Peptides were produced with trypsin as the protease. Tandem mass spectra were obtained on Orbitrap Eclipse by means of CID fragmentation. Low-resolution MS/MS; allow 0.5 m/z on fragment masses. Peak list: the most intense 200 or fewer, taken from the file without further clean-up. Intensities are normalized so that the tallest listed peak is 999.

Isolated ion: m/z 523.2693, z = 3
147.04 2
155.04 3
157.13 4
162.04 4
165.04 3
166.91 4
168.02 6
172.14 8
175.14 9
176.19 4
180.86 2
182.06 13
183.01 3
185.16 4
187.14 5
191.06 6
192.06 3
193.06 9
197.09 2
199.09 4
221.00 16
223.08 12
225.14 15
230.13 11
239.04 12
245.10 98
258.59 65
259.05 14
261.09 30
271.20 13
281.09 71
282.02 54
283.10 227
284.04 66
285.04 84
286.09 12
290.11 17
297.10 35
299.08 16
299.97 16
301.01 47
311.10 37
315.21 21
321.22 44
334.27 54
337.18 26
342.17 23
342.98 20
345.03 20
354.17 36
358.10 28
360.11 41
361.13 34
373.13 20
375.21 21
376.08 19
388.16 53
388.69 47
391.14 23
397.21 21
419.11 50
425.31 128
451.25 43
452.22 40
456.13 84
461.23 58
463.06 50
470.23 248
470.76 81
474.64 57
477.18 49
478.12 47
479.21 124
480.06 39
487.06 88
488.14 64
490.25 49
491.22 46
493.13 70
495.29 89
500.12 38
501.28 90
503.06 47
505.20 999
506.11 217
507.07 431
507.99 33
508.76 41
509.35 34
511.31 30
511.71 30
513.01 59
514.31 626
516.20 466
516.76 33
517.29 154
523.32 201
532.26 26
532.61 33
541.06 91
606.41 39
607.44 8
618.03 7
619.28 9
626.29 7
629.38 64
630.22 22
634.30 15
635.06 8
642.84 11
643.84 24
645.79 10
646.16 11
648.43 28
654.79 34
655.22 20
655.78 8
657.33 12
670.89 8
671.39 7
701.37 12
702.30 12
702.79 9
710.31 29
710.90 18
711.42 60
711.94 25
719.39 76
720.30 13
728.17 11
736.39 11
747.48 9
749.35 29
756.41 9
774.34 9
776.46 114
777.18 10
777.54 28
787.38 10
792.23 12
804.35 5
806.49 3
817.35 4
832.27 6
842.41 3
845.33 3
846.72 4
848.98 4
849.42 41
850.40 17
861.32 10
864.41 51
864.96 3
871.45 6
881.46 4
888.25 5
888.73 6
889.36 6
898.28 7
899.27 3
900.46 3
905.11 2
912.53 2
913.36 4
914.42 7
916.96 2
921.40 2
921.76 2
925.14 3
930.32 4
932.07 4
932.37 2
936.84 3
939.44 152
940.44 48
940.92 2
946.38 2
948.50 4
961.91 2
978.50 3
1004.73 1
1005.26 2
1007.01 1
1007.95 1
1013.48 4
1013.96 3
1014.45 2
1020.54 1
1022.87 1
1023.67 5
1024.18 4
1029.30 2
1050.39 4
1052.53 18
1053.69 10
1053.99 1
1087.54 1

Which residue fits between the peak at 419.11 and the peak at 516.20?
Peak-to-peak difference 97.09; matches proline (P), residue mass 97.05.

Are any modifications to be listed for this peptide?
Yes, this peptide carries a TMTpro tag on the N-terminus.

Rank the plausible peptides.
[TMTpro]-EDGIGYIPEDR (confidence 99%)

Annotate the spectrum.
419.11 y3; 516.20 y4; 629.38 y5; 315.21 y5^2; 849.42 y7; 425.31 y7^2; 606.41 b3; 719.39 b4; 776.46 b5; 939.44 b6; 470.23 b6^2; 501.28 y9-18^2; 607.44 b3 13C; 630.22 y5 13C; 720.30 b4 13C; 850.40 y7 13C; 940.44 b6 13C